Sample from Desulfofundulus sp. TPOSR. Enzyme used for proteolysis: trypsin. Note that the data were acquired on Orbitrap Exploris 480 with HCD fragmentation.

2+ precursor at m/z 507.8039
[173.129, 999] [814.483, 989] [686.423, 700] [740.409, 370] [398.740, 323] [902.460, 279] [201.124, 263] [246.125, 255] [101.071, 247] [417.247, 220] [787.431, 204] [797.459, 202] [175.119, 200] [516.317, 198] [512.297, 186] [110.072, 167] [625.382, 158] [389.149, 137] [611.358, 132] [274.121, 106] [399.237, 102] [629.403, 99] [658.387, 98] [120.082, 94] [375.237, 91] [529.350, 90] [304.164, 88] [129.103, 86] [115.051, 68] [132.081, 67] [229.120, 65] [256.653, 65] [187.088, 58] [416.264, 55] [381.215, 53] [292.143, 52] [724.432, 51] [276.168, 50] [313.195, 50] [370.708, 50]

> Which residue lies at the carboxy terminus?
It is arginine (R).

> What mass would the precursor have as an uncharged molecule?
1013.593 Da; that is (m/z − 1.00728) times 2.

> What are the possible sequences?
TVQGLVIER (prob. 99%)

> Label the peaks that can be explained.
101.07 is immonium Q; 173.13 is a2; 175.12 is y1; 201.12 is b2; 304.16 is y2; 398.74 is y7-H2O++; 399.24 is y3-H2O; 417.25 is y3; 516.32 is y4; 629.40 is y5; 686.42 is y6; 797.46 is y7-NH3; 814.48 is y7
Likely co-fragmented peptide: SWDLHVTR [z=2] - 274.12 is b2; 276.17 is y2; 375.24 is y3; 389.15 is b3; 512.30 is y4; 625.38 is y5; 740.41 is y6